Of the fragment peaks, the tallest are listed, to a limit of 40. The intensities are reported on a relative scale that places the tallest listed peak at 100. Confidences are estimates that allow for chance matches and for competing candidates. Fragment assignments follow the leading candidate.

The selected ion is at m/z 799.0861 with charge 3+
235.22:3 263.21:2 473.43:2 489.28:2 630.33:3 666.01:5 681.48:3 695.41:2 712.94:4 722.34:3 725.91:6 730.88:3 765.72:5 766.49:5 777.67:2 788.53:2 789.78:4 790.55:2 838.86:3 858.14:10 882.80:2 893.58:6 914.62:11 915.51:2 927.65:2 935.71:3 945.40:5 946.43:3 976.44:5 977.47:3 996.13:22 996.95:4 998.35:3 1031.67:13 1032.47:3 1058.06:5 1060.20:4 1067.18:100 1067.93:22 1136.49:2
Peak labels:
489.28 y4
945.40 y8
473.43 y8++
630.33 y11++ +AKD
666.01 y12++ +A
722.34 y13++ +L
858.14 y16++ +LAS
914.62 y17++ +L
996.13 y18++ +Y
1031.67 y19++ +A
1067.18 y20++ +A
263.21 b2 +YV
681.48 b6
1136.49 b11
725.91 b14++ +AKD
1067.93 b20++
235.22 a2
946.43 y8 13C
Suggested sequence: YVAAYLLASLAAKDPTEEDINK (0.99)
Mods: none; Precursor mass error: +1.9 ppm; Matched intensity: 74%; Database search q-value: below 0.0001; Source protein: Large ribosomal subunit protein P2 (BEMITA_LOCUS4854, A0A9P0EZK1); Measured neutral mass: 2394.236 Da

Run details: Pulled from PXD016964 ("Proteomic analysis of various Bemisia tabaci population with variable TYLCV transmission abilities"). The biological source of the sample is Bemisia tabaci. Sample conditions: material: whole adult insects; medium: cotton seedlings. The sample was digested using trypsin. Analysis was carried out on LTQ Orbitrap Velos. Fragment m/z values are accurate only to about 0.5.